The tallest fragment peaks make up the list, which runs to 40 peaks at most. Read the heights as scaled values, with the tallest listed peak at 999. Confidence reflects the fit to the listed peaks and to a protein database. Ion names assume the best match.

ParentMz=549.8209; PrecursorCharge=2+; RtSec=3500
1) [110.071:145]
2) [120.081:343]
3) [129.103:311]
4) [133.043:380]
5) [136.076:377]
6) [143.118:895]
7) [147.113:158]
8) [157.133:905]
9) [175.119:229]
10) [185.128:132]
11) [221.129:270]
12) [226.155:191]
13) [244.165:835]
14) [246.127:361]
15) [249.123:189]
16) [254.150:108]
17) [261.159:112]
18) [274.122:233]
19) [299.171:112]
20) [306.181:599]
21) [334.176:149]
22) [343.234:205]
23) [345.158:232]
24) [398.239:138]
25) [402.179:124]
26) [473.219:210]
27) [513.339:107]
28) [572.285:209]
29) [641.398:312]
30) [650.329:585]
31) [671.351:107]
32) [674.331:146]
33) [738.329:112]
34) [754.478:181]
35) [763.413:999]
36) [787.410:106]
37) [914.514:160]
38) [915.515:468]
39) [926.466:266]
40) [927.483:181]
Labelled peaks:
129.103	y1-18
133.043	immonium C(cam)
147.113	y1
157.133	a2
185.128	b2
226.155	y2-18
244.165	y2
299.171	internal-QAV
343.234	y3
345.158	b3
398.239	internal-QAVV
402.179	internal-C[Carbamidomethyl]IQ
473.219	internal-C[Carbamidomethyl]IQA
513.339	y5
641.398	y6
754.478	y7
914.514	y8
What it could be:
- AIC[Carbamidomethyl]IQAVVPK: 0.99
Modifications: carbamidomethylation on C3
Formula: C49H87N13O13S
Theoretical neutral mass: 1097.6267 Da
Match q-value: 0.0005
Protein match: Uncharacterized protein, isoform B (Dmel\CG9313, A0A0B4LG18)
Species: Drosophila melanogaster
Precursor neutral mass: 1097.627 Da
Order not shown by the fragments: A1-I2, A6-V7

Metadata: organism=Drosophila melanogaster. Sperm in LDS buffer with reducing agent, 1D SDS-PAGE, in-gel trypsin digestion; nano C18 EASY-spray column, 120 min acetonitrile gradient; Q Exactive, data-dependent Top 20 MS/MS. Experimental condition: strain: w1118; material: sperm from seminal vesicles; time: 7 days old; medium: cornmeal medium. Protease for the digest: trypsin. The mass spectrometer was Q Exactive.